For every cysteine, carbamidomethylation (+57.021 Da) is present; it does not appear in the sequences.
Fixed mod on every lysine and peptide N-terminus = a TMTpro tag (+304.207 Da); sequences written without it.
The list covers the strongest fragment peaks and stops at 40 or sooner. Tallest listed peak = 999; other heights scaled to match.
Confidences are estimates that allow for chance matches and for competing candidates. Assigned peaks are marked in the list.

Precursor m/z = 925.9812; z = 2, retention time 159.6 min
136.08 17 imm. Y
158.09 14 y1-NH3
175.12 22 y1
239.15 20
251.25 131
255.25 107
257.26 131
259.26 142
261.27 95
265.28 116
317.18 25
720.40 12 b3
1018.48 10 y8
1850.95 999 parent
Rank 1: WTQLGTFYPFMR (probable, 90%)
Modified residues: only the fixed ones
Calculated mass: 1849.9510 Da
Error: -1.7 ppm
Backbone bonds with an ion: 3 of 11
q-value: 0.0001
Precursor neutral mass: 1849.948 Da
Stretches of unproven order: W1-Q3, G5-M11

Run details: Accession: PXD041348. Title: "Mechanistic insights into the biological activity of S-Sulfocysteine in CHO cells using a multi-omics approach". Organism(s): Cricetulus griseus. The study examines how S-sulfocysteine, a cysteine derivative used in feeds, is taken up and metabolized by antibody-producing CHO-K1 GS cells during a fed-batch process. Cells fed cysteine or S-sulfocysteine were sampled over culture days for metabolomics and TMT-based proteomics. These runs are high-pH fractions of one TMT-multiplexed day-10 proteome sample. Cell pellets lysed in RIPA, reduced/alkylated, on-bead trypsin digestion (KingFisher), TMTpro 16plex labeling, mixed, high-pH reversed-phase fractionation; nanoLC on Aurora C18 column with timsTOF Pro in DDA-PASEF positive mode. Experimental condition: run type: fraction series; strain: CHO-K1 GS; material: cells; extract: tryptic peptides, high pH reversed-phase fraction; fraction: fraction 4. The peptides result from digestion with trypsin. Instrument = timsTOF Pro.